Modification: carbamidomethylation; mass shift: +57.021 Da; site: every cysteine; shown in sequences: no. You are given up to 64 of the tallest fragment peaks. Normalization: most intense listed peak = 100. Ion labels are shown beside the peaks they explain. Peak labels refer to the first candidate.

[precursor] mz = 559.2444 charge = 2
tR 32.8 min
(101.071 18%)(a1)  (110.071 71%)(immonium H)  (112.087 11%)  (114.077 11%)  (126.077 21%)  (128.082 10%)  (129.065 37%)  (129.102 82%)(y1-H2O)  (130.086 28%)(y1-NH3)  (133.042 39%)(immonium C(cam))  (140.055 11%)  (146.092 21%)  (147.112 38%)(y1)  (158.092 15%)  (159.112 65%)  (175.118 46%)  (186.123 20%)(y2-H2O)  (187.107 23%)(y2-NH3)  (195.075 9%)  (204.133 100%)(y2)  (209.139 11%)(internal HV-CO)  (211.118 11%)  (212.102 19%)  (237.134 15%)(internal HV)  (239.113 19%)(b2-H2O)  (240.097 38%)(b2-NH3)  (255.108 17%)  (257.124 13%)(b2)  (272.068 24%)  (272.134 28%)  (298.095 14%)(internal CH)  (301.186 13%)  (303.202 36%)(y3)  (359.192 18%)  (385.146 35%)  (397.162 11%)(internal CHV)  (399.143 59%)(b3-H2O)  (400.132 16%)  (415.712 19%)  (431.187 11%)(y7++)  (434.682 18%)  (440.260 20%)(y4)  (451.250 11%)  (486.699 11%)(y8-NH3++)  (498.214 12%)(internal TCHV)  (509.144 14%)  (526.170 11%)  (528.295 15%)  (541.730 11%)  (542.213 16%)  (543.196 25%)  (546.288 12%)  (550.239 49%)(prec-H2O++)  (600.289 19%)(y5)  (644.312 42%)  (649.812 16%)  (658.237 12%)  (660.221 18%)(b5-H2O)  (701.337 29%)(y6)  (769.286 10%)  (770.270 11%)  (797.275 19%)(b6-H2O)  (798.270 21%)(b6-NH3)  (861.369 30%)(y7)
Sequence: QQCTCHVGK
Reliability: very strong
Mods: only the fixed ones; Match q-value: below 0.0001; Measured neutral mass: 1116.474 Da

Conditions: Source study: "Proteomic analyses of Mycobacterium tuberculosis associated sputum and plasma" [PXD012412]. The study's record names Mycobacterium tuberculosis and Homo sapiens. Recorded for this sample: extract: FASP tryptic digest. The enzyme used for digestion was trypsin. Recorded with HCD fragmentation (instrument: Q Exactive).